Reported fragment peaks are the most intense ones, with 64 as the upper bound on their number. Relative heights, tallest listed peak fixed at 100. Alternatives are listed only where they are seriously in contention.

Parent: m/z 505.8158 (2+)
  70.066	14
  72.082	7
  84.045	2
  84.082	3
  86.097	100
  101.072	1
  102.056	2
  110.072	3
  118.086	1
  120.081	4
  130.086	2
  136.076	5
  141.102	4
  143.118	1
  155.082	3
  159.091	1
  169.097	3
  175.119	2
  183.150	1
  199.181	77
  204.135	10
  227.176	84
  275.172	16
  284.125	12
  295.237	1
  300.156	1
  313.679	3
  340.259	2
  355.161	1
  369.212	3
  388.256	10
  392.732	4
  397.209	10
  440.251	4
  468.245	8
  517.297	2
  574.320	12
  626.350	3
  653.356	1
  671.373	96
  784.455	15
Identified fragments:
| m/z | ion |
|---|---|
| 275.172 | y2 +QK |
| 388.256 | y3 +I |
| 574.320 | y4 +E(+57.02) |
| 671.373 | y5 +P |
| 784.455 | y6 +I |
| 392.732 | y6^2 |
| 227.176 | b2 +II |
| 340.259 | b3 +I |
| 130.086 | y1-17 |
| 653.356 | y5-18 |
| 199.181 | a2 |
| 284.125 | int PE(+57.02) |
| 300.156 | int E(+57.02)I |
| 397.209 | int IPE(+57.02) |
| 70.066 | Imm-P |
| 84.045 | Imm-Q-17 |
| 84.082 | Imm-K-17 |
| 86.097 | Imm-L/I |
| 101.072 | Imm-Q |
Peptide call: IIIPE(+57.02)IQK, probability 75%
Measured neutral mass: 1009.617 Da

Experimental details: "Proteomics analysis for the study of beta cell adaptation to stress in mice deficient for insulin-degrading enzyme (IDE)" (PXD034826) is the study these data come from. Source species: Mus musculus. Experimental condition: strain: NOD; material: pancreatic islets. Enzymatic digestion was performed using trypsin. Acquisition was done on timsTOF. Fragments with a clear isotope pattern were recalculated as singly charged ions.